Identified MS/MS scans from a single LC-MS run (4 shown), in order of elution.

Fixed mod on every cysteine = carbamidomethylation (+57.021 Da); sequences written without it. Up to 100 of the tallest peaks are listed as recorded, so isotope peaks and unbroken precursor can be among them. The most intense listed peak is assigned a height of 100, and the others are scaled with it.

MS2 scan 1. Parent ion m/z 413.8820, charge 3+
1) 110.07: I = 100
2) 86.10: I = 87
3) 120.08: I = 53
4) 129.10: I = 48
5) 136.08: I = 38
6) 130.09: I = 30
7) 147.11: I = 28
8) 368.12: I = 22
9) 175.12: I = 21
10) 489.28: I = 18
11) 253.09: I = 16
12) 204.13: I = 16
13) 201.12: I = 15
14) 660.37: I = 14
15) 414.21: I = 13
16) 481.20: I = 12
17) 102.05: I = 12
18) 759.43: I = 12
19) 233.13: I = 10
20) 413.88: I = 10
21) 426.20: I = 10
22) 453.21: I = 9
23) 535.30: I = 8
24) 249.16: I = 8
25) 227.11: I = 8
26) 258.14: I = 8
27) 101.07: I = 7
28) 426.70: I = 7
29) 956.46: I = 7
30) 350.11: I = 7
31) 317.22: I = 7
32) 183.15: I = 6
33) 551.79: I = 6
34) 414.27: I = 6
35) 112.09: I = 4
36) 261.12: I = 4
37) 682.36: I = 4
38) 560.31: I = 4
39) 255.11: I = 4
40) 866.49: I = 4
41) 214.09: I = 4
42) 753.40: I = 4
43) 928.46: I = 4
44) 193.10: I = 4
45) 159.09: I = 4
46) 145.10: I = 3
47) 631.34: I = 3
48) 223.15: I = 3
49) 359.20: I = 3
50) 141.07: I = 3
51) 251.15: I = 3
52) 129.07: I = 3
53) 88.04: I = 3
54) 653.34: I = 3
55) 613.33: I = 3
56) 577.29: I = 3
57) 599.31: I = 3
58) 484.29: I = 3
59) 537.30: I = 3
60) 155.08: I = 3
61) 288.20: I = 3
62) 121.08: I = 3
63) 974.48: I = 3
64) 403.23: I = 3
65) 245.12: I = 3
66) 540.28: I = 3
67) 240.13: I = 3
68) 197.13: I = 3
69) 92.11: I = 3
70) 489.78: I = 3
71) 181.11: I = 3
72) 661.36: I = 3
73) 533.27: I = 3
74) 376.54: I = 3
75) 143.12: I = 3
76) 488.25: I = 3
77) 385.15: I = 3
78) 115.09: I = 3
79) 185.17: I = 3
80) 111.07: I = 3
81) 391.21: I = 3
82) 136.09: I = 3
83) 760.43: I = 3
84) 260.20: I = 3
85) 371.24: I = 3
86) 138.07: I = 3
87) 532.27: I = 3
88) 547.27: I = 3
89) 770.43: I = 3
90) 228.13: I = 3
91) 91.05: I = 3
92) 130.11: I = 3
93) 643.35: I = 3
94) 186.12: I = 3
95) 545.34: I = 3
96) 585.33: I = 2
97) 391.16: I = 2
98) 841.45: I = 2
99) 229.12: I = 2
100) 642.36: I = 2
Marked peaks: y1 +K = 147.11, y4 +RLE = 545.34, y5 +D = 660.37, y6 +V = 759.43, y9^2 +DDI = 551.79, b2 +HD = 253.09, b3 +D = 368.12, b4 +I = 481.20, b7^2 +VDR = 426.20, b9^2 +LE = 547.27, y1-H2O = 129.10, y1-NH3 = 130.09, y2-H2O = 258.14, y5-H2O = 642.36, y5-NH3 = 643.35, b3-H2O = 350.11, a4 = 453.21, precursor^3 = 413.88, internal DI-CO = 201.12, internal DI = 229.12, internal IVDR = 484.29, imm L/I = 86.10, imm D = 88.04, imm E = 102.05, imm H = 110.07, imm R-NH3 = 112.09, imm H M+1 = 111.07, y1-H2O M+1 = 130.11, precursor^3 M+1 = 414.21, b7^2 M+1 = 426.70
Top hit: HDDIVDRLEK (very strong)
Calculated monoisotopic mass: 1238.6255 Da
Bond coverage: 8 of 9
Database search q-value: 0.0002

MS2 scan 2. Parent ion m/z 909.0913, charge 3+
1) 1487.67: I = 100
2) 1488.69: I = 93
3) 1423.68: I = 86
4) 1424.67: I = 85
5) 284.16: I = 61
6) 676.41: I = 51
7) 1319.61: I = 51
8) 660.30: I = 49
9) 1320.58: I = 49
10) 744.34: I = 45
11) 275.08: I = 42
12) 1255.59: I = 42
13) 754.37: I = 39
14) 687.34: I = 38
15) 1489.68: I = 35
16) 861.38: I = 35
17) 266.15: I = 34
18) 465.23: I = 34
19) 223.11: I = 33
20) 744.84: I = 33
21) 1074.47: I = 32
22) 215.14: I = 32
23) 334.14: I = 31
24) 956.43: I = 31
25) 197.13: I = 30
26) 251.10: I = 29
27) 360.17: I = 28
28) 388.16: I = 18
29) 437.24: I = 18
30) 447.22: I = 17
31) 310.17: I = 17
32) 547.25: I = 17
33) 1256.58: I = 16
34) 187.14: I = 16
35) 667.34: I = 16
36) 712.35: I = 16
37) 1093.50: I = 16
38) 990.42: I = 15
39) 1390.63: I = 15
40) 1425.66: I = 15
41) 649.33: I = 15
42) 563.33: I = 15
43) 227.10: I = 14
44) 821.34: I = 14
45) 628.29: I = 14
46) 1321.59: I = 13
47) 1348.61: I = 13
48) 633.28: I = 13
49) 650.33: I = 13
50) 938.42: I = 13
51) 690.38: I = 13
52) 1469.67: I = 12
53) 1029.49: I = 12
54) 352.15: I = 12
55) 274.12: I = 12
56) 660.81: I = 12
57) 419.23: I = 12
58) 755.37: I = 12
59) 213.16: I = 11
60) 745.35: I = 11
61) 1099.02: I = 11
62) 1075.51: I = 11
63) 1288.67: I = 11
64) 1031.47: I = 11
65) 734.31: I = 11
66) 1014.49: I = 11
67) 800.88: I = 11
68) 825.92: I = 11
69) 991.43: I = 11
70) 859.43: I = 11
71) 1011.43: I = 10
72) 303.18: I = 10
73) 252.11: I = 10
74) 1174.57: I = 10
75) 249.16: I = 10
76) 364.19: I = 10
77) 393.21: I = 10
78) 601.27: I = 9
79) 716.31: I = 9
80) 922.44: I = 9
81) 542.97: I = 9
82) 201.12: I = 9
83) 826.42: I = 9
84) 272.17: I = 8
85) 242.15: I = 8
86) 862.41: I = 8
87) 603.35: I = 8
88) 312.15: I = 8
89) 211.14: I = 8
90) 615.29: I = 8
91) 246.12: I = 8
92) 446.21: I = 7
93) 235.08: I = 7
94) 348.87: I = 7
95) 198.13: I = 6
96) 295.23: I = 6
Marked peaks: y2 +YK = 310.17, y5 +PLM(+15.99) = 667.34, y6 +S = 754.37, y8 +SD = 956.43, y9 +H = 1093.50, y9^2 = 547.25, y11 +PE = 1319.61, y11^2 = 660.30, y12 +A = 1390.63, y13 +P = 1487.67, y13^2 = 744.34, y14^2 +L = 800.88, y19^2 = 1074.47, b2 +IT = 215.14, b4 +SY = 465.23, y3-CH4SO = 393.21, y6-CH4SO = 690.38, y8-H2O = 938.42, y11-CH4SO = 1255.59, y13-CH4SO = 1423.68, y13-H2O = 1469.67, y13-CH4SO^2 = 712.35, b2-H2O = 197.13, b3-H2O = 284.16, b4-H2O = 447.22, a2 = 187.14, a4 = 437.24, internal PAP = 266.15, internal CGG = 275.08, internal TSY-H2O = 334.14, internal TSY = 352.15, internal SYI = 364.19, internal CGGL = 388.16, b2-H2O M+1 = 198.13, y13^2 M+1 = 744.84, y13^2 M+2 = 745.35, y6 M+1 = 755.37, y13-CH4SO M+1 = 1424.67
Top hit: ITSYISWCGGLPAPEHSDSPLM(+15.99)YK (very strong)
Calculated monoisotopic mass: 2724.2564 Da
Bond coverage: 12 of 23
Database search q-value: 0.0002

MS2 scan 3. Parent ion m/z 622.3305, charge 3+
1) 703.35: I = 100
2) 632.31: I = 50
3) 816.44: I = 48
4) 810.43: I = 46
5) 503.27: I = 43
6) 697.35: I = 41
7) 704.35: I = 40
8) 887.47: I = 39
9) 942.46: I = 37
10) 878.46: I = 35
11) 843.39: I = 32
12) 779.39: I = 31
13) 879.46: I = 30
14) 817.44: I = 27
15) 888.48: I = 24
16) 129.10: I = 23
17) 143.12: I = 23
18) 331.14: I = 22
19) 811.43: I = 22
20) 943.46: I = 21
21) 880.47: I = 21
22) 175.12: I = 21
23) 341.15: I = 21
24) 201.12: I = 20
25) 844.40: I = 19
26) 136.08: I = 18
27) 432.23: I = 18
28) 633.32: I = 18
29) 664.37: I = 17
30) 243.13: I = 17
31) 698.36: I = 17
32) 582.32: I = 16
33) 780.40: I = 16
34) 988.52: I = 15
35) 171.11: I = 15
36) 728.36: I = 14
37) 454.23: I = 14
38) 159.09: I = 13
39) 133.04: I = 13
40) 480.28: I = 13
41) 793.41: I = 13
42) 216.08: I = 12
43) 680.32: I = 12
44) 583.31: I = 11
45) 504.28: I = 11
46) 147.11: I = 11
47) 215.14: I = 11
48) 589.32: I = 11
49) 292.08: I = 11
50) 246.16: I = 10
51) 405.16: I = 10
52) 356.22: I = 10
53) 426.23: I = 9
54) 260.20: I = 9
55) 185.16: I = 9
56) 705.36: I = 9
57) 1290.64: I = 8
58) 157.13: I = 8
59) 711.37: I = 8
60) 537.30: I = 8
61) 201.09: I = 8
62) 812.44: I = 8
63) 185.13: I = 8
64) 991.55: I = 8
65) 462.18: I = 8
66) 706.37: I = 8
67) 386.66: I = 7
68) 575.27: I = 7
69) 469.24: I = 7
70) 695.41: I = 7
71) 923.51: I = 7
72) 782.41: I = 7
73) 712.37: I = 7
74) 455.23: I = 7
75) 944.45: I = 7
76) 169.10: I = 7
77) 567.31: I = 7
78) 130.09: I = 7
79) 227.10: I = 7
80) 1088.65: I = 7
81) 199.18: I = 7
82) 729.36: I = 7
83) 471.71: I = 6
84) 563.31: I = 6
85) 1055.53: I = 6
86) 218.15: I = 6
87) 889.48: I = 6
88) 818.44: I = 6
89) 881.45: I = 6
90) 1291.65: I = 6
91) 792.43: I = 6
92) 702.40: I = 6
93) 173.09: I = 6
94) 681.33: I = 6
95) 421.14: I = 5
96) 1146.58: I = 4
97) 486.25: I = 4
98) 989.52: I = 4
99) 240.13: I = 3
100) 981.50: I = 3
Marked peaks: y1 +K = 147.11, y2 +L = 260.20, y4 +GY = 480.28, y6 +TM(+15.99) = 728.36, y7 +D = 843.39, y8 +V = 942.46, b5 = 583.31, b6 +N = 697.35, b7 +L = 810.43, b8 +L = 923.51, y1-H2O = 129.10, y1-NH3 = 130.09, y5-CH4SO = 563.31, y6-CH4SO = 664.37, y7-CH4SO = 779.39, y8-CH4SO = 878.46, y9-CH4SO = 991.55, b6-NH3 = 680.32, b7-H2O = 792.43, b7-NH3 = 793.41, a2 = 201.12, internal PEN = 341.15, internal DTM(+15.99)G = 421.14, internal PENL = 454.23, internal KPEN = 469.24, internal PENLL = 567.31, imm Y = 136.08, internal PENL M+1 = 455.23, b6-NH3 M+1 = 681.33, b6 M+1 = 698.36, y6 M+1 = 729.36, y7-CH4SO M+1 = 780.40, b7 M+1 = 811.43, b7 M+2 = 812.44, y7 M+1 = 844.40, y8-CH4SO M+1 = 879.46, y8-CH4SO M+2 = 880.47, y8 M+1 = 943.46
Top hit: DLKPENLLVDTM(+15.99)GYLK (very strong)
Calculated monoisotopic mass: 1863.9652 Da
Bond coverage: 9 of 15
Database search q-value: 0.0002
Likely interfering peptide: AVCMLSNTTAIAEAWAR (3+, m/z 622.31): b2 = 171.11, y1 = 175.12, y2 = 246.16, b3 = 331.14, y3 = 432.23, b4 = 462.18, y4 = 503.27, b5 = 575.27, y5 = 632.31, y6 = 703.35, y7 = 816.44, y8 = 887.47, y9 = 988.52, y12 = 1290.64

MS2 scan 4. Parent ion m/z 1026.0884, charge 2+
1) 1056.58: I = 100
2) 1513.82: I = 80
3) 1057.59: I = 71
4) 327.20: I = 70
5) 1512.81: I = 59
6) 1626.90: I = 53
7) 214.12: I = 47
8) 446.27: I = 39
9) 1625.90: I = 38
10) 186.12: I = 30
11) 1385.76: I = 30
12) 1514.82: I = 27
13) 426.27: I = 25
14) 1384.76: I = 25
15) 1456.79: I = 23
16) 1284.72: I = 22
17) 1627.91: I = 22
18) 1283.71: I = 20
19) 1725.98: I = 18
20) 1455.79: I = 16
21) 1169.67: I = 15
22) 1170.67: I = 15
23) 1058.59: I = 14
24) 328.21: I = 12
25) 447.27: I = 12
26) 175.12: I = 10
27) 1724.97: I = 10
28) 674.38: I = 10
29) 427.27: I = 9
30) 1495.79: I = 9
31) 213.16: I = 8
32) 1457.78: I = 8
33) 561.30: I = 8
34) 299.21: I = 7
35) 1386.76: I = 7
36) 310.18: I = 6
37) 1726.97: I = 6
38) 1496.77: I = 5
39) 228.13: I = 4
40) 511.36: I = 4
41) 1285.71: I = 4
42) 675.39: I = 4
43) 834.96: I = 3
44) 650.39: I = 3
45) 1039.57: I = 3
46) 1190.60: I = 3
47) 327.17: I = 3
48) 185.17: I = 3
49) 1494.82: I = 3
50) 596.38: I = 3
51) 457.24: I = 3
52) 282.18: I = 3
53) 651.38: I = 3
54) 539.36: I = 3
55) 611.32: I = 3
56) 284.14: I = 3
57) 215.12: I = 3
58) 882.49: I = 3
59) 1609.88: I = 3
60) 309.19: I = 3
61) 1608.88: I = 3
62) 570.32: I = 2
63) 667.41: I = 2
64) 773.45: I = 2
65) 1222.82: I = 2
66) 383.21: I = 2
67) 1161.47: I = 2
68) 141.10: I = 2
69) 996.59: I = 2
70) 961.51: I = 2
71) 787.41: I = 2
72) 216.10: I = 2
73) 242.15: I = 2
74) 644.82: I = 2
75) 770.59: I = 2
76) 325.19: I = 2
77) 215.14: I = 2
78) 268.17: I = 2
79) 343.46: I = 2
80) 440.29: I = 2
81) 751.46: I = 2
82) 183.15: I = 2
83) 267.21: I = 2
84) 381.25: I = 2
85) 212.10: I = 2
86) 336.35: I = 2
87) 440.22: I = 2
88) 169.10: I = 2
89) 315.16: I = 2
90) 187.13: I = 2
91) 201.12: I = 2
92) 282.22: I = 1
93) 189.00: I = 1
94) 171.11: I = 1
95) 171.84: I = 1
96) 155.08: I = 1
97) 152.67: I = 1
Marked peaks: y1 +R = 175.12, y4 +SAI = 446.27, y5 +D = 561.30, y6 +L = 674.38, y7 +V = 773.45, y9 +PW = 1056.58, y10 +I = 1169.67, y11 +N = 1283.71, y12 +T = 1384.76, y13 +A = 1455.79, y14 +G = 1512.81, y15 +L = 1625.90, y16 +V = 1724.97, b2 +NV = 214.12, b3 +L = 327.20, b4 +V = 426.27, b5 +L = 539.36, b6 +G = 596.38, b7 +A = 667.41, y14-NH3 = 1495.79, y15-NH3 = 1608.88, b3-H2O = 309.19, b3-NH3 = 310.18, b7-NH3 = 650.39, a2 = 186.12, a3 = 299.21, a5 = 511.36, internal LG = 171.11, internal VL-CO = 185.17, internal VL = 213.16, internal TN = 216.10, internal NI = 228.13, internal LGA = 242.15, internal PW = 284.14, internal NIP = 325.19, internal PWV = 383.21, a2 M+1 = 187.13, b2 M+1 = 215.12, b3 M+1 = 328.21, b4 M+1 = 427.27, y4 M+1 = 447.27, y6 M+1 = 675.39, y9 M+1 = 1057.59, y9 M+2 = 1058.59, y10 M+1 = 1170.67, y11 M+1 = 1284.72, y12 M+1 = 1385.76, y12 M+2 = 1386.76, y13 M+1 = 1456.79, y14 M+1 = 1513.82, y14 M+2 = 1514.82, y15-NH3 M+1 = 1609.88, y15 M+1 = 1626.90, y15 M+2 = 1627.91, y16 M+1 = 1725.98, y16 M+2 = 1726.97
Top hit: NVLVLGATNIPWVLDSAIR (very strong)
Calculated monoisotopic mass: 2050.1575 Da
Bond coverage: 14 of 18
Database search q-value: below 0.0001

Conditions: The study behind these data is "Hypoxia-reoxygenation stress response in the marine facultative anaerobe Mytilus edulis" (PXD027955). Taxonomy: Mytilus edulis. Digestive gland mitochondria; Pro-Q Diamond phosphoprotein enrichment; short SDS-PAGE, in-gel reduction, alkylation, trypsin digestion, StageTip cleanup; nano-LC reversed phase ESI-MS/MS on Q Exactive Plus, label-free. Sample details: material: digestive gland mitochondria; extract: phosphoprotein enrichment; treatment: normoxic control. Protein digestion was performed with trypsin.